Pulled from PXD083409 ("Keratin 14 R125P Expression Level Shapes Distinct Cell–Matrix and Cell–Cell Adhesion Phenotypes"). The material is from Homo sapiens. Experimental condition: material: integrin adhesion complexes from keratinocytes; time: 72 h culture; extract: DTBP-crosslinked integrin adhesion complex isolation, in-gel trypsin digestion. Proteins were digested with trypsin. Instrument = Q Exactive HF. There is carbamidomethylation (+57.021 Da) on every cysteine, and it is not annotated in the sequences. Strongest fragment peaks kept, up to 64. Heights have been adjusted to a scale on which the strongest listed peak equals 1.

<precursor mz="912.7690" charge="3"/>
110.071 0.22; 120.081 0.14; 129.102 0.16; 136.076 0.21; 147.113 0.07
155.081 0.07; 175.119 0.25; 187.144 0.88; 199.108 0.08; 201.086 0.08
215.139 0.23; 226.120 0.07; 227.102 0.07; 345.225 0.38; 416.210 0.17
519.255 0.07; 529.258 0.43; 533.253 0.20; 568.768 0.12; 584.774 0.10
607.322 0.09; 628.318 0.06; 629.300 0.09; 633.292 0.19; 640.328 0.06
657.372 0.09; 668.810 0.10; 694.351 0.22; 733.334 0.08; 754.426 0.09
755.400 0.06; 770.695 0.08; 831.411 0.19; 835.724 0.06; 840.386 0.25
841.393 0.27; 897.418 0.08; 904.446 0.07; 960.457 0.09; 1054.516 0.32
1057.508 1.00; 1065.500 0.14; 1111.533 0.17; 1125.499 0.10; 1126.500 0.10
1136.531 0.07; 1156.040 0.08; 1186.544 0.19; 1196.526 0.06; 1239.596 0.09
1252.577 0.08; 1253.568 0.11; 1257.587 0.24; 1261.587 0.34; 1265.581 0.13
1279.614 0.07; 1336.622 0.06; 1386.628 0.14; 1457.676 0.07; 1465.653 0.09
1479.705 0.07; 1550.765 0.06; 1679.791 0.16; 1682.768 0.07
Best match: TLPN(deam)GRDALDGPAAEAEPEHSFDGLR
Conf.: 0.90
Monoisotopic mass: 2735.2787 Da
Explained intensity: 76%
Protein's organism: Homo sapiens
Precursor neutral mass: 2735.285 Da
Labelled peaks: 1057.508 (y(9)), 187.144 (a(2)), 529.258 (y(9)++), 345.225 (y(3)), 1261.587 (y(24)++), 1054.516 (b(10)), 841.393 (y(24)+++), 175.119 (y(1)), 840.386 (b(17)++), 1257.587 (y(11)), 215.139 (b(2)), 110.071 (imm H), 694.351 (y(6)), 1186.544 (y(10)), 831.411 (y(7)), 416.210 (y(7)++), 1111.533 (b(11)), 1679.791 (b(17)), 1386.628 (y(12)), 1065.500 (b(21)++), 120.081 (imm F), 584.774 (y(10)-H2O++), 1239.596 (y(11)-H2O), 607.322 (y(5)), 960.457 (y(8)), 629.300 (y(11)++), 1252.577 (y(24)-H2O++), 201.086 (int AE), 199.108 (int EP-CO), 226.120 (int GPA), 155.081 (int GP), 1682.768 (y(16)), 1479.705 (b(15)), 519.255 (b(10)-NH3++), 1457.676 (y(13)), 1279.614 (b(13)), 227.102 (int EP), 1550.765 (b(16)), 1196.526 (b(23)++), 640.328 (b(13)++)